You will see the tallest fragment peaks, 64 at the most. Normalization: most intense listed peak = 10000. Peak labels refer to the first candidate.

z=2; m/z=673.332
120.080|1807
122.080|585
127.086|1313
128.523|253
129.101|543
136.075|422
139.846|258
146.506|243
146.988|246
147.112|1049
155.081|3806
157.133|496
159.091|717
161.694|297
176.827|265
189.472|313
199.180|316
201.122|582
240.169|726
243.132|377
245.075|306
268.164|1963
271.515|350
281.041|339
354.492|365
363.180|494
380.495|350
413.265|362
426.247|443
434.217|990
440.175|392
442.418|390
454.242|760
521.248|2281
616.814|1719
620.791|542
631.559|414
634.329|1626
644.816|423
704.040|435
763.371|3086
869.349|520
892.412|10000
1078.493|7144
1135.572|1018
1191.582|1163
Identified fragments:
127.086: a2+
155.081: b2+
159.091: immonium W
201.122: internal-IS
240.169: a3+
243.132: internal-EI
268.164: b3+
363.180: y3+
426.247: a4+
434.217: y4+
454.242: b4+
521.248: y5+
634.329: y6+
644.816: y11++
763.371: y7+
892.412: y8+
1078.493: y9+
1191.582: y10+
Suggested sequence: GPLWEEISAGMR - firm
Modifications: none
Formula: C59H92N16O18S
Monoisotopic mass: 1344.6496 Da
Intensity explained: 72%
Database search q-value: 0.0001
Neutral mass: 1344.649 Da
Residues the ladder does not order: G10-R12

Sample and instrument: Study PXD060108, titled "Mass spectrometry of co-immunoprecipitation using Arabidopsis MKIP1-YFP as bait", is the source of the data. The biological source of the sample is Arabidopsis thaliana. Experimental condition: strain: Col-0; extract: anti-YFP co-immunoprecipitate. Proteins were subjected to digestion with trypsin. The instrument used was Q Exactive. The peak lists were processed by MaxQuant, which moves fragments of known charge to their 1+ m/z.